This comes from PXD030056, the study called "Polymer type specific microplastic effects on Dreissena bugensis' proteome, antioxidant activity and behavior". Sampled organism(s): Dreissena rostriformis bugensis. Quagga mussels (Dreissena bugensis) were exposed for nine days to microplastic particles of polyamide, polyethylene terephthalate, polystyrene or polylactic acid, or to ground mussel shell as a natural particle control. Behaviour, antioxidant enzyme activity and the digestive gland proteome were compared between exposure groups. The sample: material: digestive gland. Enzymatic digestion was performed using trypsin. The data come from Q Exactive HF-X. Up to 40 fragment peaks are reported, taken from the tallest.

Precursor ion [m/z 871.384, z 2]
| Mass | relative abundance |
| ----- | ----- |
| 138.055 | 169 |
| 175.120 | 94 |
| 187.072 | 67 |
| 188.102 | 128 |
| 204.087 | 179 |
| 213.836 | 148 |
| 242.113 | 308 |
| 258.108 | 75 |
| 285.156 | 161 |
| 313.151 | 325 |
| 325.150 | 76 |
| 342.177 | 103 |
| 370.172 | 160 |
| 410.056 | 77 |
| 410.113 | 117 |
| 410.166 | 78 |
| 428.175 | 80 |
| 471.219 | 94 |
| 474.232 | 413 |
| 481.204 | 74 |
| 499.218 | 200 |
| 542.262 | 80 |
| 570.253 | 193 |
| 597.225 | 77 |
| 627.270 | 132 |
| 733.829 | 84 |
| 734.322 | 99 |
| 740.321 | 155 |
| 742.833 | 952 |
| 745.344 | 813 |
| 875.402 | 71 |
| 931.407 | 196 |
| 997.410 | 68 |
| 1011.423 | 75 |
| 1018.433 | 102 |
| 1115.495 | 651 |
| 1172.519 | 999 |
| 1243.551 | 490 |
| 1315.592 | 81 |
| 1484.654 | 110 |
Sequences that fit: {"AGEP(+15.99)GAAGPSGEP(+15.99)GTP(+15.99)GER": "fair"}
Assignments:
175.120	y1
187.072	int. GE
242.113	int. P(+15.99)GA
258.108	b3
313.151	int. P(+15.99)GAA
370.172	int. P(+15.99)GAAG
410.166	b5-H2O
428.175	b5
471.219	a6
474.232	y4
481.204	b6-H2O
499.218	b6
570.253	b7
627.270	b8
733.829	y16-H2O^2
734.322	y16-NH3^2
742.833	y16^2
745.344	y7
931.407	y9
997.410	b12
1018.433	y10
1115.495	y11
1172.519	y12
1243.551	y13
1484.654	y16